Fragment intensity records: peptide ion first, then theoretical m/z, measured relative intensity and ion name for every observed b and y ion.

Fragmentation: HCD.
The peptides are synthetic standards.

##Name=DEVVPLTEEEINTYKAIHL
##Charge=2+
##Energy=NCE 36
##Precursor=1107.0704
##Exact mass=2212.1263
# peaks
[245.077] 1.000 b2+;
[269.161] 0.250 y2+;
[344.145] 0.710 b3+;
[382.245] 0.030 y3+;
[443.214] 0.050 b4+;
[453.282] 0.040 y4+;
[540.266] 0.020 b5+;
[581.377] 0.060 y5+;
[744.440] 0.030 y6+;
[780.899] 0.030 y13++;
[845.488] 0.020 y7+;
[885.967] 0.100 y15++;
[959.531] 0.050 y8+;
[1072.615] 0.020 y9+;
[1201.658] 0.010 y10+;
[1330.700] 0.010 y11+

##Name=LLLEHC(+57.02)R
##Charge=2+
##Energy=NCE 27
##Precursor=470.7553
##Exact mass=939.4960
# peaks
[175.119] 0.030 y1+;
[227.175] 0.420 b2+;
[301.129] 0.030 y4++;
[335.150] 0.080 y2+;
[340.259] 0.050 b3+;
[357.671] 0.510 y5++;
[414.213] 0.400 y6++;
[469.302] 0.010 b4+;
[472.209] 0.300 y3+;
[601.251] 0.450 y4+;
[606.361] 0.020 b5+;
[714.335] 1.000 y5+;
[827.419] 0.120 y6+

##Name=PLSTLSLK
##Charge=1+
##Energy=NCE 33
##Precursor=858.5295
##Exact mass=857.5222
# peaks
[147.113] 0.316 y1+;
[211.144] 0.605 b2+;
[260.197] 0.211 y2+;
[298.176] 0.842 b3+;
[347.229] 0.842 y3+;
[399.224] 0.579 b4+;
[460.313] 0.460 y4+;
[512.308] 0.342 b5+;
[561.361] 0.513 y5+;
[599.340] 0.737 b6+;
[648.393] 1.000 y6+;
[712.424] 0.276 b7+;
[761.477] 0.237 y7+

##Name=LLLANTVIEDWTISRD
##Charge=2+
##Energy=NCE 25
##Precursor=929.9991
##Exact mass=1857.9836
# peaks
[227.175] 0.600 b2+;
[290.146] 0.080 y2+;
[340.259] 0.380 b3+;
[377.178] 0.330 y3+;
[411.297] 0.190 b4+;
[490.262] 0.140 y4+;
[525.340] 0.090 b5+;
[591.310] 0.190 y5+;
[626.387] 0.140 b6+;
[724.854] 0.010 y12++;
[725.456] 0.140 b7+;
[760.373] 0.030 y13++;
[777.389] 0.210 y6+;
[816.915] 0.110 y14++;
[838.540] 0.060 b8+;
[863.480] 0.040 b15++;
[873.457] 0.030 y15++;
[892.416] 0.250 y7+;
[967.582] 0.030 b9+;
[1021.458] 0.560 y8+;
[1082.609] 0.040 b10+;
[1134.543] 1.000 y9+;
[1233.611] 0.440 y10+;
[1268.688] 0.020 b11+;
[1334.659] 0.250 y11+;
[1369.736] 0.020 b12+;
[1448.702] 0.330 y12+;
[1482.820] 0.010 b13+;
[1519.739] 0.220 y13+;
[1632.823] 0.080 y14+

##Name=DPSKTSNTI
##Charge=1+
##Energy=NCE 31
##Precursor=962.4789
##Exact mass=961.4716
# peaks
[213.087] 0.170 b2+;
[300.119] 0.290 b3+;
[428.214] 0.480 b4+;
[529.262] 0.430 b5+;
[616.294] 0.130 b6+;
[663.367] 0.290 y6+;
[730.337] 0.180 b7+;
[750.399] 0.200 y7+;
[831.384] 0.250 b8+;
[847.452] 1.000 y8+